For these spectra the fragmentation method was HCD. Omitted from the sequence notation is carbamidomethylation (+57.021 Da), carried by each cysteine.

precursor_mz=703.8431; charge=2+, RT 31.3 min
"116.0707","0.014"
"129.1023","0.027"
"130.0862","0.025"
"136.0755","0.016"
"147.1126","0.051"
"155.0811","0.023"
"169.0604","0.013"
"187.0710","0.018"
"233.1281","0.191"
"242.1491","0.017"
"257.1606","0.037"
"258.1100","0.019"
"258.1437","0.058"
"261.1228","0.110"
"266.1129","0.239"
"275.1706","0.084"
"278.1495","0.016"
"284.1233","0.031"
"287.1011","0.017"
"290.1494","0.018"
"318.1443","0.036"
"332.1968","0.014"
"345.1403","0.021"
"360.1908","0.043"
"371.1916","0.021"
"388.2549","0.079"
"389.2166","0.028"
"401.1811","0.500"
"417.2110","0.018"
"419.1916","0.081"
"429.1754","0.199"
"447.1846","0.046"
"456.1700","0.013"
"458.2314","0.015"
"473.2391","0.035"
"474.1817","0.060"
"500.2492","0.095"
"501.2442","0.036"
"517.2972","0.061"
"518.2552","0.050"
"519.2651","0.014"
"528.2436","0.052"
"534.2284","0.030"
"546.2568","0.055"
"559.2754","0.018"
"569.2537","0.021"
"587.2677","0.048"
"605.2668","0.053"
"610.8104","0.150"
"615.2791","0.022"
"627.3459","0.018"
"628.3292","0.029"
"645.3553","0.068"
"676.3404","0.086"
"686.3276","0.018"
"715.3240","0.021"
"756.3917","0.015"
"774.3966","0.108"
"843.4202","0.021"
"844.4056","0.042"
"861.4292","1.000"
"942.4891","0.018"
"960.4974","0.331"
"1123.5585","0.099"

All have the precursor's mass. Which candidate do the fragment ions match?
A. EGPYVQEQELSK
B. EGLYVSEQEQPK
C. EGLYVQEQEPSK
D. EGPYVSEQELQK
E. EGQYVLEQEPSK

Answer: D

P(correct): 99%
Fragment assignments: y1+ (147.11), y2+ (275.17), y3+ (388.25), y4+ (517.30), y5+ (645.36), y6+ (774.40), y7+ (861.43), y8+ (960.50), y9+ (1123.56), y10++ (610.81), b2+ (187.07), b3+ (284.12), b4+ (447.18), b5+ (546.26), y1-H2O+ (129.10), y1-NH3+ (130.09), y2-H2O+ (257.16), y2-NH3+ (258.14), y5-H2O+ (627.35), y5-NH3+ (628.33), y6-H2O+ (756.39), y7-H2O+ (843.42), y7-NH3+ (844.41), y8-H2O+ (942.49), b2-H2O+ (169.06), b3-H2O+ (266.11), b4-H2O+ (429.18), b5-H2O+ (528.24), b6-H2O+ (615.28), a4+ (419.19), int. GP (155.08), int. PY-CO (233.13), int. LQ (242.15), int. EQ (258.11), int. PY (261.12), int. GPY (318.14), int. SEQ (345.14), int. PYV (360.19), int. QEL (371.19), int. GPYV (417.21), int. SEQE (474.18), imm. Y (136.08)